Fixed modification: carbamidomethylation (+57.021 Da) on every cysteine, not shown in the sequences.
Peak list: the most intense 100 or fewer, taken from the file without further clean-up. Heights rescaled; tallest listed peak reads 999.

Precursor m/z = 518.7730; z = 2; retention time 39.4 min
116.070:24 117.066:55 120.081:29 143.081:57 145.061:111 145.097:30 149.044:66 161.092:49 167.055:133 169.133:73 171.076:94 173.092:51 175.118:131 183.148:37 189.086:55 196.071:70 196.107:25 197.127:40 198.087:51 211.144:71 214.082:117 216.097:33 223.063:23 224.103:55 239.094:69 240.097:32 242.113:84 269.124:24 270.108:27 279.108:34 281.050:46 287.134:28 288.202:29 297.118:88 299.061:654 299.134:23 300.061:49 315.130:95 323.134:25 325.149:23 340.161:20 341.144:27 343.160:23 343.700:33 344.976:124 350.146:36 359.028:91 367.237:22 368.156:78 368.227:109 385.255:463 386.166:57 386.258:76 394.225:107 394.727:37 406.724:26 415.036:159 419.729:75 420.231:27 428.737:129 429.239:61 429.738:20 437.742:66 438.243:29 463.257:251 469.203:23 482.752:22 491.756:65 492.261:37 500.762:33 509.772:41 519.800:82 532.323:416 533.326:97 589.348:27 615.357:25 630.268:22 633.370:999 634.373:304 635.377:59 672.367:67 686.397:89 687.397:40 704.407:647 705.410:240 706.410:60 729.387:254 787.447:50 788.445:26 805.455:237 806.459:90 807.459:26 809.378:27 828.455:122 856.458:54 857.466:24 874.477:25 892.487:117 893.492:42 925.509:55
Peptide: GSSTATFPLR
Reliability: 0.99
Calculated monoisotopic mass: 1035.5349 Da; Bond coverage: 8 of 9; Taxon: Homo sapiens; Observed mass: 1035.531 Da
Assigned peaks: 175.118 y1, 288.202 y2, 385.255 y3, 532.323 y4, 633.370 y5, 704.407 y6, 805.455 y7, 892.487 y8, 145.061 b2, 368.227 y3-17, 615.357 y5-18, 686.397 y6-18, 343.700 y6-18^2, 787.447 y7-18, 394.225 y7-18^2, 874.477 y8-18, 437.742 y8-18^2, 214.082 b3-18, 315.130 b4-18, 386.166 b5-18, 117.066 a2, 509.772 p-18^2, 145.097 int TA-28, 161.092 int ST-28, 171.076 int ST-18, 173.092 int TA, 183.148 int PL-28, 189.086 int ST, 211.144 int PL, 120.081 imm. F, 386.258 y3 iso1, 394.727 y7-18^2 iso1, 438.243 y8-18^2 iso1, 533.326 y4 iso1, 634.373 y5 iso1, 635.377 y5 iso2, 687.397 y6-18 iso1, 705.410 y6 iso1, 706.410 y6 iso2, 788.445 y7-18 iso1, 806.459 y7 iso1, 807.459 y7 iso2, 893.492 y8 iso1

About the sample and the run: The sample was prepared from Homo sapiens. The peptide ions were fragmented by HCD.